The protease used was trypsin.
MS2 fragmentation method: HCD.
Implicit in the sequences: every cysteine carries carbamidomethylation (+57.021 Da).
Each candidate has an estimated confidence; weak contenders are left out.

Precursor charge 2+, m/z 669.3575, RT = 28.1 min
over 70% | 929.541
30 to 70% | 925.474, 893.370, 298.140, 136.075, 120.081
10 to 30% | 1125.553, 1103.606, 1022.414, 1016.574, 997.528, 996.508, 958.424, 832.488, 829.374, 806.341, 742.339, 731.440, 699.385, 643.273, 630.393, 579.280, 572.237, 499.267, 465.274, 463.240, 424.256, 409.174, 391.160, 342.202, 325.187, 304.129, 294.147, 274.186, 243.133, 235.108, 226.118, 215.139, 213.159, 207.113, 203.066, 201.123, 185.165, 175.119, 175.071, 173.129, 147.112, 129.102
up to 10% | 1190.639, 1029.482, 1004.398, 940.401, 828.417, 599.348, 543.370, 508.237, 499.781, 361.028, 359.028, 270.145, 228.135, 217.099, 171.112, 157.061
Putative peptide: FSSSPTTSGVVLR, 0.99
Modified residues: none | Formula: C58H96N16O20 | Calculated monoisotopic mass: 1336.6987 Da | Matched intensity: 37% | Bonds covered: 8 of 12 | Residues the ladder does not order: S8-L12
Annotation: 929.541 (y9), 120.081 (imm. F), 465.274 (y9^2+), 1103.606 (y11), 235.108 (b2), 294.147 (a3), 207.113 (a2), 175.119 (y1), 832.488 (y8), 731.440 (y7), 630.393 (y6), 1016.574 (y10), 409.174 (b4), 304.129 (b3-H2O), 391.160 (b4-H2O), 217.099 (b2-H2O), 1190.639 (y12), 499.781 (y10-H2O^2+)